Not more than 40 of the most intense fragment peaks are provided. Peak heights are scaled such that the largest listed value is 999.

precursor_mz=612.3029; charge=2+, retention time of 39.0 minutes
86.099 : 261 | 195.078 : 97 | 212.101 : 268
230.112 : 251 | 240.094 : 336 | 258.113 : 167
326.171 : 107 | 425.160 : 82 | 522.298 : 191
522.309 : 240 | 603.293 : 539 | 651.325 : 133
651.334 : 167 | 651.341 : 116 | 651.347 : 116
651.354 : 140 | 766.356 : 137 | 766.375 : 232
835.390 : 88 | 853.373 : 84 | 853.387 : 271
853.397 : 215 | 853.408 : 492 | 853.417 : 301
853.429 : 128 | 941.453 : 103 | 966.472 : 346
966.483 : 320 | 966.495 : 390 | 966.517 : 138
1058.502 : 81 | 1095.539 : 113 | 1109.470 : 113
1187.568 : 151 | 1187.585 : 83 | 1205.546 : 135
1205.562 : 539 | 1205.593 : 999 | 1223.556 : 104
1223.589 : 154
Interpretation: QEISDETRVF (0.99)
Modifications: none | Elemental formula: C52H82N14O20 | Theoretical neutral mass: 1222.5830 Da | Precursor mass error: +6.7 ppm | Backbone bonds with an ion: 7 of 9 | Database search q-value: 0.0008 | Protein: Mitogen-activated protein kinase kinase kinase kinase 5 (MAP4K5, Q9Y4K4) | Protein positions: 802-811 | Observed mass: 1222.591 Da | Residues whose order the peaks leave open: T7-V9
Marked peaks: immonium L/I (86.099), a2+ (230.112), b2-H2O+ (240.094), b2+ (258.113), y5++ (326.171), y4+ (522.298), prec-H2O++ (603.293), y5+ (651.347), y6+ (766.375), y7-H2O+ (835.390), y7+ (853.408), y8+ (966.495), b9+ (1058.502), y9+ (1095.539), prec+ (1223.589)

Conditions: The analysed material came from Homo sapiens. Undigested sample; no protease applied. Recorded on TripleTOF 5600.